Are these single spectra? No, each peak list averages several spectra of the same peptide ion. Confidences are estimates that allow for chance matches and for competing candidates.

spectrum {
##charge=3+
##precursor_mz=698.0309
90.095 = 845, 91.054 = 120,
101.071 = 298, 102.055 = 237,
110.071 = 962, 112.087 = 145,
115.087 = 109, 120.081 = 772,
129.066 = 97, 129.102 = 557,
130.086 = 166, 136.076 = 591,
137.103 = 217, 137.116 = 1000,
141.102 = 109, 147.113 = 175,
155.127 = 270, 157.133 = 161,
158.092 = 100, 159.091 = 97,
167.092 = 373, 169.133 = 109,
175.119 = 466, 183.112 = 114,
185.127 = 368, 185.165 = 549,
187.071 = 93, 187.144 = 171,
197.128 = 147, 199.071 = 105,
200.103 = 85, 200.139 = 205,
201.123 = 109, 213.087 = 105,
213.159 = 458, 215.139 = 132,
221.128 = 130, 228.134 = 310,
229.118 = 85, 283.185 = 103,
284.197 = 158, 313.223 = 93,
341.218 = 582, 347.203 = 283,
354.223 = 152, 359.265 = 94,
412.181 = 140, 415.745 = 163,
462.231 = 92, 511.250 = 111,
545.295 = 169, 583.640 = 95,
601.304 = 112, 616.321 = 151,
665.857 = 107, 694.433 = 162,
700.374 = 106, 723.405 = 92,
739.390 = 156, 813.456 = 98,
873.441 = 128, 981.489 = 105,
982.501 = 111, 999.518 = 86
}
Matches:
1. LTEDRFVSQGELVRDTAR (confidence 90%)
PTMs: none
Monoisotopic mass: 2091.0709 Da
Matched intensity: 28%
Bond coverage: 9 of 17
Protein match: HTH-type transcriptional repressor AllR (allR, P0ACN4)
Species: Escherichia coli
Residues whose order the peaks leave open: L1-T2, D4-R5, S8-E11, L12-R14, T16-A17
Explained peaks: immonium Q (101.071), immonium E (102.055), immonium R-NH3 (112.087), immonium F (120.081), y1-NH3 (158.092), y1 (175.119), a2 (187.144), b2-H2O (197.128), b2 (215.139), y3 (347.203), y7++ (415.745), y4 (462.231), y15+++ (583.640), y5-NH3 (601.304), y11++ (616.321), y12++ (665.857), y6-NH3 (700.374), y13++ (739.390), y7-NH3 (813.456), b15++ (873.441), y17-NH3++ (981.489), y9-NH3 (999.518)

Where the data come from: The sample was taken from Escherichia coli. Note that fragmentation was by HCD.